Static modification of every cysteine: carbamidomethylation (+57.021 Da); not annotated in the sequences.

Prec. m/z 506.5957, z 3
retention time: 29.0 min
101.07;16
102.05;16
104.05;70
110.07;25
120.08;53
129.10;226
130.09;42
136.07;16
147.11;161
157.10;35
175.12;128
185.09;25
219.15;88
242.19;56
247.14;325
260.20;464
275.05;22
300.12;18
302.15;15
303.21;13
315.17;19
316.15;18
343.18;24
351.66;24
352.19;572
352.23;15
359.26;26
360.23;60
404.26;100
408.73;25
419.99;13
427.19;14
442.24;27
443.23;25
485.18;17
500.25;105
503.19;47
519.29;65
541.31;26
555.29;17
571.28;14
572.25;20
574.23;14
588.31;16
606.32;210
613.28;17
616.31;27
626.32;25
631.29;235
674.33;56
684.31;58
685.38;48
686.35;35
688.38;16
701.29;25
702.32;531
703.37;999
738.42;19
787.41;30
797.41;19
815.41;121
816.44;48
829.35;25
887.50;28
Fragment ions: {"y1": 175.12, "y2": 303.21, "y3": 404.26, "y4": 519.29, "y5": 606.32, "y6": 703.37, "y6 2+": 352.19, "y7 2+": 408.73, "y8": 887.50, "b3": 315.17, "b5": 443.23, "b6": 500.25, "b7": 631.29, "b7 2+": 316.15, "b8": 702.32, "b8 2+": 351.66, "b9": 815.41, "y5-H2O": 588.31, "y6-H2O 2+": 343.18, "b7-H2O": 613.28, "b8-H2O": 684.31, "a8": 674.33, "a9": 787.41, "PS-CO internal": 157.10, "PS internal": 185.09, "PSD internal": 300.12, "M immonium": 104.05}
Putative peptide: KADGAGMALPSDTKR
Confidence: 99%
Chemical formula: C62H108N20O22S; Calculated mass: 1516.7668 Da; Precursor error: -1.0 ppm; Bonds covered: 11 of 14; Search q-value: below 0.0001; Protein: AP-1 complex subunit gamma (AXG93_684s1310, A0A176W8X5); Species: Marchantia polymorpha

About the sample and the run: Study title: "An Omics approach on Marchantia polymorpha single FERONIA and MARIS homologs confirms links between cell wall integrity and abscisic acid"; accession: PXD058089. The sample was obtained from Marchantia polymorpha. The sample: run type: fraction series; material: thallus with rhizoids; pooled conditions: Tak-1, Tak-2, Mpfer-1, Mpmri-1; extract: strong cation exchange fractionation; fraction: SCX fraction 8. The protease used was trypsin. Setup: Q Exactive Plus, HCD.